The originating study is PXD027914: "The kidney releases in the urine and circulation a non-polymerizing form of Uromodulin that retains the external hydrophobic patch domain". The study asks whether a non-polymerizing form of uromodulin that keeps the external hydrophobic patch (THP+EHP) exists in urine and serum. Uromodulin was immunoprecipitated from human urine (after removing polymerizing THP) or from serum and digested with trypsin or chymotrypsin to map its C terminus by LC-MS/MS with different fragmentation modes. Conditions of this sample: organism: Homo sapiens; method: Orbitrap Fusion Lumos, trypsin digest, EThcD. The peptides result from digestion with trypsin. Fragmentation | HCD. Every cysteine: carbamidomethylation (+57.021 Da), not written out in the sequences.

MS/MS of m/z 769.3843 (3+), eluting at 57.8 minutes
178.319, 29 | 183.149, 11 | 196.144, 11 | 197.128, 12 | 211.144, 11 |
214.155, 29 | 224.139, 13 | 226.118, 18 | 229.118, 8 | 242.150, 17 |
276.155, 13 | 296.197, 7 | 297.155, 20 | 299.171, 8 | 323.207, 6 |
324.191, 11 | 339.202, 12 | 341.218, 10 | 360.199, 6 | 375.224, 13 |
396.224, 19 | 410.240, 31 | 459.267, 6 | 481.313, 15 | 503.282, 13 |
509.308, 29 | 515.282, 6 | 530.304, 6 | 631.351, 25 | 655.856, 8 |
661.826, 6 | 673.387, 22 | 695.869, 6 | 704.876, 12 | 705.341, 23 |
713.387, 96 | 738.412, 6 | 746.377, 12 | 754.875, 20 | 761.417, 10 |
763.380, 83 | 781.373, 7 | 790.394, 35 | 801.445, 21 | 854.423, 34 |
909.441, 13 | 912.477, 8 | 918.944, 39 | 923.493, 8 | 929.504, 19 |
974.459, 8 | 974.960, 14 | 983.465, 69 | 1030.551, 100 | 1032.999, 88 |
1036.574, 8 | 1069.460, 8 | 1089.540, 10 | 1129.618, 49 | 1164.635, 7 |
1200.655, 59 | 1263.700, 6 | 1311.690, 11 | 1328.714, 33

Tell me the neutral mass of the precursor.
A neutral mass of 2305.131 Da follows from (m/z − 1.00728) × 3.

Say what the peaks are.
y(3) +ANR: 360.199
y(4) +V: 459.267
y(5) +A: 530.304
y(6) +T: 631.351
y(7) +D: 746.377
y(8) +Y: 909.441
y(11)++ +RQE: 661.826
y(12)++ +S: 705.341
y(13)++ +V: 754.875
y(14)++ +A: 790.394
y(15)++ +Q: 854.423
y(16)++ +E: 918.944
y(17)++ +E: 983.465
y(18)++ +V: 1032.999
y(19)++ +L: 1089.540
b(2) +QL: 242.150
b(3) +V: 341.218
y(17)-H2O++: 974.459
y(17)-NH3++: 974.960
b(2)-H2O: 224.139
b(3)-H2O: 323.207
b(3)-NH3: 324.191
b(7)-NH3: 781.373
a(2): 214.155
precursor-H2O+++: 763.380
int. VE: 229.118
int. QAV: 299.171

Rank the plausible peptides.
1) QLVEEQAVSRQEYDTAVANR, probability 0.99
Probably mixed in: LPQAVTQQGLQVEK, 2+, precursor 769.93. Ions: b(2) 211.144, y(2) 276.155, b(3) 339.202, y(3) 375.224, b(4) 410.240, y(4) 503.282, b(5) 509.308, y(6) 673.387, b(7) 738.412, y(7) 801.445, b(9) 923.493, y(8) 929.504, y(9) 1030.551, b(10) 1036.574, y(10) 1129.618, b(11) 1164.635, y(11) 1200.655, b(12) 1263.700, y(12) 1328.714